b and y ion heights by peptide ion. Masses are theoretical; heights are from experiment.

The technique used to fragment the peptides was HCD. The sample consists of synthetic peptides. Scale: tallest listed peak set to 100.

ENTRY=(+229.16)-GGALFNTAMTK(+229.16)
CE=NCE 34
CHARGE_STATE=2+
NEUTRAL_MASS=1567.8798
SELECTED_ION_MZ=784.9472
"Peak m/z","Intensity","Annotation"
"287.192","28","b1"
"344.213","31","b2"
"376.276","82","y1"
"415.250","100","b3"
"477.323","69","y2"
"521.284","1","y7++"
"528.334","85","b4"
"608.364","42","y3"
"675.403","42","b5"
"679.401","34","y4"
"780.449","25","y5"
"789.446","35","b6"
"890.493","18","b7"
"894.492","27","y6"
"961.530","25","b8"
"1041.560","22","y7"
"1092.571","15","b9"
"1154.644","8","y8"
"1193.619","7","b10"
"1225.681","3","y9"
"1282.703","3","y10"

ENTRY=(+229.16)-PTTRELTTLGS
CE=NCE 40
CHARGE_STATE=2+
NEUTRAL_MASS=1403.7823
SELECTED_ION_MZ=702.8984
"Peak m/z","Intensity","Annotation"
"106.050","15","y1"
"163.071","28","y2"
"276.155","9","y3"
"407.735","45","b5++"
"428.271","32","b2"
"464.277","17","b6++"
"478.251","6","y5"
"514.801","28","b7++"
"529.318","83","b3"
"565.324","100","b8++"
"621.866","34","b9++"
"650.377","42","b10++"
"814.462","11","b5"
"876.479","6","y8"
"927.546","6","b6"
"977.526","11","y9"
"1028.594","9","b7"
"1078.574","9","y10"
"1129.641","12","b8"

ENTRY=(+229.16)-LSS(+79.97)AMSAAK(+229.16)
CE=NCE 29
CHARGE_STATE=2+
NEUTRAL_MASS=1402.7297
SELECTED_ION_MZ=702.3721
"Peak m/z","Intensity","Annotation"
"343.254","86","b1"
"376.276","100","y1"
"430.286","40","b2"
"447.313","40","y2"
"518.350","22","y3"
"597.285","6","b3"
"605.382","53","y4"
"736.422","31","y5"
"799.362","18","b5"
"807.460","75","y6"
"974.458","8","y7"
"1061.490","10","y8"

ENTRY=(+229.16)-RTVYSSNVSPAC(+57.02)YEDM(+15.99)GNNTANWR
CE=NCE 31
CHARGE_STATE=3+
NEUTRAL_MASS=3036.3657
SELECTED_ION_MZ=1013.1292
"Peak m/z","Intensity","Annotation"
"175.119","15","y1"
"361.198","12","y2"
"475.241","15","y3"
"519.282","47","b7++"
"546.278","17","y4"
"568.817","45","b8++"
"586.387","4","b3"
"612.333","100","b9++"
"647.326","10","y5"
"660.859","8","b10++"
"696.378","31","b11++"
"761.369","16","y6"
"776.393","37","b12++"
"823.820","7","y13++"
"836.483","4","b5"
"857.925","14","b13++"
"875.412","11","y7"
"907.865","38","y15++"
"922.446","32","b14++"
"932.433","34","y8"
"951.381","9","y16++"
"979.959","57","b15++"
"1037.558","23","b7"
"1053.477","5","b16++"
"1079.469","25","y9"
"1136.626","26","b8"
"1139.009","6","b18++"
"1194.496","24","y10"
"1196.031","4","b19++"
"1223.658","68","b9"
"1282.073","4","b21++"
"1323.538","17","y11"
"1339.095","7","b22++"
"1391.748","14","b11"
"1486.602","12","y12"
"1646.632","10","y13"
"1814.722","14","y15"

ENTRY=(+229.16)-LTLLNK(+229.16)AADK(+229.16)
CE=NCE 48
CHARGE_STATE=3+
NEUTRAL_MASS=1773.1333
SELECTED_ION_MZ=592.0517
"Peak m/z","Intensity","Annotation"
"343.254","62","b1"
"376.276","100","y1"
"444.302","64","b2"
"491.303","16","y2"
"495.821","3","y5++"
"552.843","5","y6++"
"557.386","45","b3"
"562.340","20","y3"
"571.389","6","b6++"
"606.908","3","b7++"
"609.385","4","y7++"
"633.377","24","y4"
"665.927","2","y8++"
"670.470","21","b4"
"699.940","5","b9++"
"716.450","3","y9++"
"784.513","13","b5"
"1104.678","2","y6"
"1217.762","1","y7"

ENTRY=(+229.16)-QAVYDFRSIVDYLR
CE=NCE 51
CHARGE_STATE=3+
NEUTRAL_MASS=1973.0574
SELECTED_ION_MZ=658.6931
"Peak m/z","Intensity","Annotation"
"120.081","64","immonium F"
"175.119","100","y1"
"288.203","9","y2"
"358.229","71","b1"
"429.266","74","b2"
"451.266","58","y3"
"511.293","2","y8++"
"528.334","35","b3"
"555.301","6","b7++"
"566.293","8","y4"
"584.827","9","y9++"
"598.817","5","b8++"
"655.359","2","b9++"
"665.362","11","y5"
"691.398","9","b4"
"762.406","2","b11++"
"778.446","5","y6"
"806.425","24","b5"
"865.478","12","y7"
"953.493","2","b6"

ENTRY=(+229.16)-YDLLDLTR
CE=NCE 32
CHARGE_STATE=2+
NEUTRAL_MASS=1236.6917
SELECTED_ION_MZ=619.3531
"Peak m/z","Intensity","Annotation"
"175.119","29","y1"
"276.167","3","y2"
"389.251","81","y3"
"393.234","8","b1"
"504.278","3","y4"
"508.260","34","b2"
"617.362","4","y5"
"621.345","14","b3"
"730.446","30","y6"
"734.429","13","b4"
"845.473","11","y7"
"849.456","100","b5"
"962.540","16","b6"
"1063.587","11","b7"

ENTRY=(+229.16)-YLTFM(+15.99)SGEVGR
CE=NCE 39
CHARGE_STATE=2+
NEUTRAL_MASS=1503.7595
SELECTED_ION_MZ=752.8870
"Peak m/z","Intensity","Annotation"
"175.119","48","y1"
"232.140","12","y2"
"331.209","64","y3"
"393.234","100","b1"
"460.251","4","y4"
"506.318","53","b2"
"517.273","27","y5"
"604.305","29","y6"
"607.365","48","b3"
"754.434","31","b4"
"1045.523","3","b7"
"1112.541","5","y10"
"1174.565","5","b8"

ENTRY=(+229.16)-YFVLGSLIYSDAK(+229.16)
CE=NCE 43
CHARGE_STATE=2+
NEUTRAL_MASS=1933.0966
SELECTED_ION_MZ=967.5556
"Peak m/z","Intensity","Annotation"
"376.276","64","y1"
"393.234","86","b1"
"447.313","87","y2"
"540.302","100","b2"
"562.340","15","y3"
"639.370","56","b3"
"649.372","12","y4"
"752.454","21","b4"
"809.476","19","b5"
"812.435","22","y5"
"896.508","24","b6"
"1009.592","17","b7"
"1122.676","8","b8"

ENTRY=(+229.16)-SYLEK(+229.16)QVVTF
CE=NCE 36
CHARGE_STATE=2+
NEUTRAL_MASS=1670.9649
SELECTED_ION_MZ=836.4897
"Peak m/z","Intensity","Annotation"
"166.086","2","y1"
"267.134","4","y2"
"317.202","12","b1"
"480.266","14","b2"
"540.329","20","b5++"
"593.350","11","b3"
"604.358","100","b6++"
"653.892","80","b7++"
"703.426","43","b8++"
"722.392","20","b4"
"753.950","12","b9++"
"950.587","7","y6"
"1079.630","6","y7"
"1192.714","2","y8"
"1207.709","4","b6"
"1306.777","2","b7"
"1355.777","2","y9"